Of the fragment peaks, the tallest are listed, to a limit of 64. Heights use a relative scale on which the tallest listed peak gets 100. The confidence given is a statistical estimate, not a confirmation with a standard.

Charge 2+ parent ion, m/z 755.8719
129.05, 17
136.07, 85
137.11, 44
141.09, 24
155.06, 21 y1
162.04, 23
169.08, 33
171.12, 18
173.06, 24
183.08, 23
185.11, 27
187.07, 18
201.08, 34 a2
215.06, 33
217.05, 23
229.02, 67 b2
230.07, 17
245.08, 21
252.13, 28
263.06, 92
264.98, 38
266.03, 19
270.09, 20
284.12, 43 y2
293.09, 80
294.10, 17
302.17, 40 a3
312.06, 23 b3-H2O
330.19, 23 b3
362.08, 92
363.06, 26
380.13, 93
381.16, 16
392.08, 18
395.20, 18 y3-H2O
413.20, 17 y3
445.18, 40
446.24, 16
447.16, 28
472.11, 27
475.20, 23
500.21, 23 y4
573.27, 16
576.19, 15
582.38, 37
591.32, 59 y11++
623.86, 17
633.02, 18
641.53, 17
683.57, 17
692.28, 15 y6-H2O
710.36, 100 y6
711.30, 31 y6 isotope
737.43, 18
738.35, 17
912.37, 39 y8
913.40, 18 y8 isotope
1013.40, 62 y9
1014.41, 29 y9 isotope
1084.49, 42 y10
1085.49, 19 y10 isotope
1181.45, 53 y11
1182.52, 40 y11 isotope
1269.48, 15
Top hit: LDTPATSDPLSEEK(+8.01)
Confidence in the match: confident
Elemental formula: C57[13C]6H103N13[15N]2O27
Mass error: +0.2 ppm
Bond coverage: 10 of 13
Organism: Homo sapiens
Observed mass: 1509.729 Da
Order not fixed by the main ion series: L1-D2, S7-D8, P9-L10

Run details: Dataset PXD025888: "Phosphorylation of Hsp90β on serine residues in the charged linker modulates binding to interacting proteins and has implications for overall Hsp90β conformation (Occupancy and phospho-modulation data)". The origin of the sample is Homo sapiens. Acquired on Orbitrap Fusion. The fragment scans are low resolution (about ±0.5 m/z).